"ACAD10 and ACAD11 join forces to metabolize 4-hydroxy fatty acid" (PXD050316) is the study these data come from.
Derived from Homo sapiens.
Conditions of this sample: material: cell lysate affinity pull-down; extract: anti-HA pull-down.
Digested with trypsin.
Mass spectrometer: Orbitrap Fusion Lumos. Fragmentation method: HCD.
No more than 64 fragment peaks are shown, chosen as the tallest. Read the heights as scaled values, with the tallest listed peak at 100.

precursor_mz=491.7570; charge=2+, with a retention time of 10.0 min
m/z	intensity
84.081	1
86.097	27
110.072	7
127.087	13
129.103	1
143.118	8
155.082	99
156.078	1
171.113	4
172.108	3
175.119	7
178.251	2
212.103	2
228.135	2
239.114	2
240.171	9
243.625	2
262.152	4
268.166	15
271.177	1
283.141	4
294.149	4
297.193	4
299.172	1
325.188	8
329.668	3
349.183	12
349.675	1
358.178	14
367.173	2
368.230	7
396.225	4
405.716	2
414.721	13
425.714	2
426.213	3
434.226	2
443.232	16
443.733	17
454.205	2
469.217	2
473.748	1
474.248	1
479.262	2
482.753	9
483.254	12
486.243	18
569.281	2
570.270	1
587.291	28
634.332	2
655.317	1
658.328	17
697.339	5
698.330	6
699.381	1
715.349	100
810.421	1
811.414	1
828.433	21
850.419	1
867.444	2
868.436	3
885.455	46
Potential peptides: {"PGIGATHSSR": 0.99}
Matched intensity: 93%
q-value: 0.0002
Species: Homo sapiens
Observed mass: 981.499 Da
Peak assignments:
86.097 immonium L/I
110.072 immonium H
127.087 a2
143.118 int(GI-28)
155.082 b2
171.113 int(GI)
175.119 y1
228.135 int(GIG)
239.114 int(TH)
240.171 a3
262.152 y2
268.166 b3
294.149 y5^2+
297.193 a4
299.172 int(GIGA)
325.188 b4
329.668 y6^2+
349.183 y3
358.178 y7^2+
367.173 int(GATH)
368.230 a5
396.225 b5
405.716 y8-18^2+
414.721 y8^2+
434.226 y9-18^2+
443.232 y9^2+
443.733 y9^2+ isotope
469.217 y4-17
479.262 b6-18
482.753 p-18^2+
486.243 y4
569.281 y5-18
570.270 y5-17
587.291 y5
634.332 b7
658.328 y6
697.339 y7-18
698.330 y7-17
715.349 y7
810.421 y8-18
811.414 y8-17
828.433 y8
867.444 y9-18
868.436 y9-17
885.455 y9